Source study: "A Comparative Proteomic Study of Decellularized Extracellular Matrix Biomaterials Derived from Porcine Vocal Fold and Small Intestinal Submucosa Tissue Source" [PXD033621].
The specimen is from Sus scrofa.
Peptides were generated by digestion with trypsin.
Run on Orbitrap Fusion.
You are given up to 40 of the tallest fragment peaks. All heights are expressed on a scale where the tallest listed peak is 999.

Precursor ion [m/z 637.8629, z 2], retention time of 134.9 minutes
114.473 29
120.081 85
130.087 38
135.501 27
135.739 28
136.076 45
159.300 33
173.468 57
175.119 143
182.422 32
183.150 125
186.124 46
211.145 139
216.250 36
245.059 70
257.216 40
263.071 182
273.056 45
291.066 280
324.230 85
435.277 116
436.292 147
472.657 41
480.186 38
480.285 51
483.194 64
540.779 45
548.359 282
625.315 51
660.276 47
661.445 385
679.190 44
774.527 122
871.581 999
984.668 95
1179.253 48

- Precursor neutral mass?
  Take the m/z, subtract 1.00728, multiply what remains by 2, and you get 1273.711 Da.

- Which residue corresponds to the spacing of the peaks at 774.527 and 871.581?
  The difference is 97.054, which corresponds to proline (P), residue mass 97.053.

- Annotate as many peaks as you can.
  - 120.081: immonium F
- 175.119: y1
- 183.150: int LP-CO
- 211.145: int LP
- 263.071: a2
- 273.056: b2-H2O
- 291.066: b2
- 324.230: int LPL
- 435.277: y3
- 436.292: y7(2+)
- 483.194: b4-H2O
- 548.359: y4
- 661.445: y5
- 774.527: y6
- 871.581: y7
- 984.668: y8

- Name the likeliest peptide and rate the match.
  #1 EC[Carboxymethyl]LPLIIFLR: 0.99

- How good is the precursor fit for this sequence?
  Error +0.6 ppm vs. calculated m/z 637.8625.

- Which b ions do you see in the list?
  b2.

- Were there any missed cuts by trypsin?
  It has none.

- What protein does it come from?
  40S ribosomal protein S4 (A0A8D1GVT0), residues 40 to 49 (other genes whose proteins hold it: 6).